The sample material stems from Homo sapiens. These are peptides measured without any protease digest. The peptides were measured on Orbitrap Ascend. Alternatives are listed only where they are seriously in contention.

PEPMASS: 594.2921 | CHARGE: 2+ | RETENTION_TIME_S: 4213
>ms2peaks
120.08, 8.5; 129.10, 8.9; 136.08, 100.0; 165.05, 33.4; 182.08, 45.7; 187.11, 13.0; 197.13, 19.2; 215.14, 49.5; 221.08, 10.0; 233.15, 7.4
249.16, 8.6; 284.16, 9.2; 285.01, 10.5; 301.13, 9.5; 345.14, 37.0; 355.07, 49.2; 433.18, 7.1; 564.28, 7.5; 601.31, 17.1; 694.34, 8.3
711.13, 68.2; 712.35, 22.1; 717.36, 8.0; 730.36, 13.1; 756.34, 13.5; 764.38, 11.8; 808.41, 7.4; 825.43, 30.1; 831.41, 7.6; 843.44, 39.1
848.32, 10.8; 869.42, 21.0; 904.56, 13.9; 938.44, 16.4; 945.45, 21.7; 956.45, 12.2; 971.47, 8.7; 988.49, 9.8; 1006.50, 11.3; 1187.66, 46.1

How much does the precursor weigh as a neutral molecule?
1186.570 Da, found by subtracting 1.00728 from the m/z and multiplying the difference by 2.

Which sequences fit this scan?
EINNKMLYY, probability 99%

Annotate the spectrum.
imm. Y (136.08) | y1 (182.08) | a2 (215.14) | y2 (345.14) | b6-H2O (712.35) | y5 (717.36) | b6 (730.36) | b7-H2O (825.43) | y6 (831.41) | b7 (843.44) | y7 (945.45) | b8-H2O (988.49) | b8 (1006.50)

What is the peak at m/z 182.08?
The peak at m/z 182.08 belongs to y1, i.e. the last residue (Y), charge 1+.

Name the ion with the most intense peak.
Peak at m/z 136.08, assigned imm. Y: the immonium ion of tyrosine.

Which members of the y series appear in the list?
y1, y2, y5, y6 and y7.